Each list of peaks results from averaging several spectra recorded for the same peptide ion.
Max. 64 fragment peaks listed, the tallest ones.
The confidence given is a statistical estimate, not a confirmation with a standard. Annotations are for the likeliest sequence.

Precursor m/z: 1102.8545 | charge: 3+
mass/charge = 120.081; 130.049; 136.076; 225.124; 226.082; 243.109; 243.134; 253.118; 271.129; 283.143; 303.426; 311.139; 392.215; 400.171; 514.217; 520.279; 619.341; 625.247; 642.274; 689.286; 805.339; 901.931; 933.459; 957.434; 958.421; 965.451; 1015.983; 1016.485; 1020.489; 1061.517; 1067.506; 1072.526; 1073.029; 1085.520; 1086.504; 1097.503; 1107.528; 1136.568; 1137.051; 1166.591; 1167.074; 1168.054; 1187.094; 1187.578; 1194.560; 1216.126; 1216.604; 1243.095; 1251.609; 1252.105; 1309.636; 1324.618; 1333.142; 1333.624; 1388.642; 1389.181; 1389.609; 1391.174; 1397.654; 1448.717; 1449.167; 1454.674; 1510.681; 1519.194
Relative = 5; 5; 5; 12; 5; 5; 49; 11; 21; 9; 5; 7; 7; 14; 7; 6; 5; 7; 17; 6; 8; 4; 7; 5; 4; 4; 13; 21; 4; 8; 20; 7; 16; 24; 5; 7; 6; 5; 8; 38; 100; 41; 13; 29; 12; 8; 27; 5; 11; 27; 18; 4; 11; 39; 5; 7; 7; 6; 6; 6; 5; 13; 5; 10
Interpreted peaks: 1061.517 = y18^2, 1167.074 = y20^2, 1216.604 = y21^2, 1309.636 = y22^2, 1391.174 = y23^2, 311.139 = b2, 689.286 = b5, 1397.654 = y12-18, 957.434 = b7-17, 283.143 = a2, 120.081 = Imm-F, 136.076 = Imm-Y, 958.421 = b7-17+i
Best match: FYTNYWVPNPNLRPETN(deam)ETQEYGFGLR
Chance of being right: 0.35
Other contenders: FYTNYWVPNPN(deam)LRPETNETQEYGFGLR (0.20)
The doubt is over which residue is modified.

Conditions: Organism: Escherichia coli. Fragmentation used: HCD.